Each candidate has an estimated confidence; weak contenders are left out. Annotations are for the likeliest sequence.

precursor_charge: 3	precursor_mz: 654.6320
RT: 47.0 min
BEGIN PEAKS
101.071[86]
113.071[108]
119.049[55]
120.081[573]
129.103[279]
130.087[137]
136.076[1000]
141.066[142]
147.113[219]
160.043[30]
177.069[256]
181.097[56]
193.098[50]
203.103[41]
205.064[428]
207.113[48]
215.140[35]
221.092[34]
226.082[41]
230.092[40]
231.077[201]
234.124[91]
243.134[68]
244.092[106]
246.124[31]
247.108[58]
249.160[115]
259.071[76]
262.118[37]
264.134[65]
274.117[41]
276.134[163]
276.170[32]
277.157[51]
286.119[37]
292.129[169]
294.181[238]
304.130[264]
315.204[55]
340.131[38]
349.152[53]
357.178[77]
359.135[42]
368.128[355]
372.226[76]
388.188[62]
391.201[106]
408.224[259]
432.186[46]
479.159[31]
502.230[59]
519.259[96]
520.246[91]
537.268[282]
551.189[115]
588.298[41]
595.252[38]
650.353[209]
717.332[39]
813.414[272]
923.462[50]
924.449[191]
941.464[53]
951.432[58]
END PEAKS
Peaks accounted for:
- y1, 147.113
- y3, 315.204
- y4, 372.226
- y6, 588.298
- y7, 717.332
- y9, 951.432
- y1-H2O, 129.103
- y1-NH3, 130.087
- Imm-F, 120.081
- Imm-Y, 136.076
Likeliest peptide: GKEAEDAYFSFESEGPAK
Match probability: 90%
Next best: none close
Modified residues: none
Elemental formula: C87H124N20O32
Precursor mass error: +2.6 ppm
Matched intensity: 30%
Bonds covered: 6 of 17
Protein: Ig-like domain-containing protein (TPHV1_120073, A0A0B7GQT3)
Protein positions: 173-190
Measured neutral mass: 1960.874 Da
Order taken from the database: G1-F9, S10-F11, S13-E14, P16-A17
Probable second peptide in the scan: M[Oxidation]GYQYIENFK/2 at m/z 654.80, with b2 205.064, y2 294.181, b3 368.128, y3 408.224, y4 537.268, y5 650.353, y6 813.414

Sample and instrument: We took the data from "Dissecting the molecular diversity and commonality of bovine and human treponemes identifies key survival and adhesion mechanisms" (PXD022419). Conditions of this sample: material: cell pellet. The proteins were cleaved with trypsin. The spectra were recorded on Q Exactive.